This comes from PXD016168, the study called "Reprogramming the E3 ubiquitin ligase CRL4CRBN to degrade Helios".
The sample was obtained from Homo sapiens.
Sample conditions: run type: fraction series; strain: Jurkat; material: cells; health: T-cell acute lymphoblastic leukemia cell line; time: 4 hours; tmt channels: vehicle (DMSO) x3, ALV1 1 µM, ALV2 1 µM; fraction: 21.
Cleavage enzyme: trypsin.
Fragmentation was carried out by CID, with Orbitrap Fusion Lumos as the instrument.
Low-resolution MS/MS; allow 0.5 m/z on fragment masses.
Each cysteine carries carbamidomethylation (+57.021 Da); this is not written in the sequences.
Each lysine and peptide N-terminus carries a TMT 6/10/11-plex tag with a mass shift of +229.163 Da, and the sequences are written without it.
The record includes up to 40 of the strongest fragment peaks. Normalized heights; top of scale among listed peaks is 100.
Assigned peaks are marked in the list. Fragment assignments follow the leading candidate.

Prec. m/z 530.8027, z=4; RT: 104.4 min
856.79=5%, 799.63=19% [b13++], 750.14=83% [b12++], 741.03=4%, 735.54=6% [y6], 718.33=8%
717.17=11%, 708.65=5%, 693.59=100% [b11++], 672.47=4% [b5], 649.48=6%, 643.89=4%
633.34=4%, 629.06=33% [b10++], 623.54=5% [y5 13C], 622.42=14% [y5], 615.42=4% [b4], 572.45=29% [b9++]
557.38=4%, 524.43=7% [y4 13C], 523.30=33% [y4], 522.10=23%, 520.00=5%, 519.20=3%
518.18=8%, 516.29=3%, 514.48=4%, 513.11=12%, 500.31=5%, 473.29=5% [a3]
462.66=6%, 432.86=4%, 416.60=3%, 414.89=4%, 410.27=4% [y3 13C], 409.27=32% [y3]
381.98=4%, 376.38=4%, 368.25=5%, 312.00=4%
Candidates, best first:
1. TLGNGRPFAIELVNPHR: near certain, 99%
PTMs: only the fixed ones | Molecular formula: C92[13C]4H155N28[15N]O25 | Calculated monoisotopic mass: 2119.1853 Da | Bond coverage: 8 of 16 | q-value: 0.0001 | Residues whose order the peaks leave open: T1-N4, R6-A9, P15-R17